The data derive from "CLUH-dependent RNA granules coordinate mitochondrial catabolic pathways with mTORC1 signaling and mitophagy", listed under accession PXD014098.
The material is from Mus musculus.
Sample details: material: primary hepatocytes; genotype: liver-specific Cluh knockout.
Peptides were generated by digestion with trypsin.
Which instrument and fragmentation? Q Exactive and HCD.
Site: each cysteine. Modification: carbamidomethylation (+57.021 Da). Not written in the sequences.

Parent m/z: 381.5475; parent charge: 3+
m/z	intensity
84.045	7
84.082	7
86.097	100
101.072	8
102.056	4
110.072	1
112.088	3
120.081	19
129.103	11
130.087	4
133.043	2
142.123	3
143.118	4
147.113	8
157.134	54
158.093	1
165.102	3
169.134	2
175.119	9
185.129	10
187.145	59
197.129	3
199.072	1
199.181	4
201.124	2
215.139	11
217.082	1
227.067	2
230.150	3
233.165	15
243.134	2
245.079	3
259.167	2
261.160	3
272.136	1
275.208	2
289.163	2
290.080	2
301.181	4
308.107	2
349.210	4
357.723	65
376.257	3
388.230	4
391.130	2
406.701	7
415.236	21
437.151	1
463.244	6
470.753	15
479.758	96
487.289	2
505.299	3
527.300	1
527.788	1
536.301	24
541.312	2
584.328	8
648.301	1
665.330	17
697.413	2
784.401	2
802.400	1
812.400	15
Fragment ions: 175.119 [y1] | 289.163 [y2] | 388.230 [y3] | 301.181 [y5^2] | 357.723 [y6^2] | 415.236 [y7^2] | 479.758 [y8^2] | 536.301 [y9^2] | 185.129 [b2] | 158.093 [y1-NH3] | 272.136 [y2-NH3] | 584.328 [y5-NH3] | 697.413 [y6-NH3] | 349.210 [y6-NH3^2] | 470.753 [y8-H2O^2] | 527.788 [y9-NH3^2] | 157.134 [a2] | 215.139 [int. LE-CO] | 217.082 [int. ED-CO] | 227.067 [int. ED-H2O] | 243.134 [int. LE] | 245.079 [int. ED] | 84.045 [imm(E-H2O)] | 86.097 [imm(L/I)] | 102.056 [imm(E)] | 112.088 [imm(R-NH3)]
Hits:
1) ALEDLGRVNR, 0.99
Modified residues: none; Theoretical neutral mass: 1141.6204 Da; Share of listed intensity explained: 66%; Backbone bonds with an ion: 8 of 9; Protein: Long-chain-fatty-acid--CoA ligase 1 (Acsl1, P41216); Residues: 251-260; Taxon: Mus musculus; Observed mass: 1141.621 Da